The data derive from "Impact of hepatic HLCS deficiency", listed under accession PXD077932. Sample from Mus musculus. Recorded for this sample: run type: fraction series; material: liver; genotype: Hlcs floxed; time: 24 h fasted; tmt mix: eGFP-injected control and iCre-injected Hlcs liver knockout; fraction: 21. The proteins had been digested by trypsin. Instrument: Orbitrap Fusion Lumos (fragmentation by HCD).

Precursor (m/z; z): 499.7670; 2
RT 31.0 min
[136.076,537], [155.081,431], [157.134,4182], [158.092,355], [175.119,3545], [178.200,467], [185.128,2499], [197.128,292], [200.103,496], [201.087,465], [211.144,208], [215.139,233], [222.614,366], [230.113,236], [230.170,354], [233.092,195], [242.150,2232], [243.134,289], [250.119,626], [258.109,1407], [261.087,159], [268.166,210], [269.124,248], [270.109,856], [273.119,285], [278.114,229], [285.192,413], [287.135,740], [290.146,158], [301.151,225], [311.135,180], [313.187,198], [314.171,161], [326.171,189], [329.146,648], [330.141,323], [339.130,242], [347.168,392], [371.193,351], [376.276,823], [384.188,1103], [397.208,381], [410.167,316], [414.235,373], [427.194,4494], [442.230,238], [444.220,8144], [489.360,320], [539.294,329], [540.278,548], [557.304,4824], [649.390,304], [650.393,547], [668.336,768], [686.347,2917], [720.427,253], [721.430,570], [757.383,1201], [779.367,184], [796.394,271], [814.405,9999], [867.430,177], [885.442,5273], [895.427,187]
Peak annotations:
- y1, 175.119
- y2, 290.146
- y3, 347.168
- y4, 444.220
- y5, 557.304
- y6, 686.347
- y7, 757.383
- y8, 814.405
- y9, 885.442
- b2, 185.128
- b3, 242.150
- b4, 313.187
- b5, 442.230
- y1-NH3, 158.092
- y2-NH3, 273.119
- y3-NH3, 330.141
- y4-NH3, 427.194
- y5-H2O, 539.294
- y5-NH3, 540.278
- y6-H2O, 668.336
- y8-H2O, 796.394
- y9-H2O, 867.430
- a2, 157.134
- a4, 285.192
- a5, 414.235
- int(PG), 155.081
- int(AGA), 200.103
- int(AE), 201.087
- int(LP), 211.144
- int(EL-CO), 215.139
- int(EL), 243.134
- int(GAE), 258.109
- int(LPG), 268.166
- int(PGD), 270.109
- int(AEL), 314.171
- int(AGAE), 329.146
- int(GAEL), 371.193
- int(ELPG), 397.208
Candidate: LAGAELPGDR (near certain)
Molecular formula: C42H71N13O15
Mass error: +0.2 ppm
Bonds covered: 9 of 9
Source protein: Steryl-sulfatase (Sts, P50427)
Location: 418-427
Measured neutral mass: 997.519 Da
Residues whose order the peaks leave open: none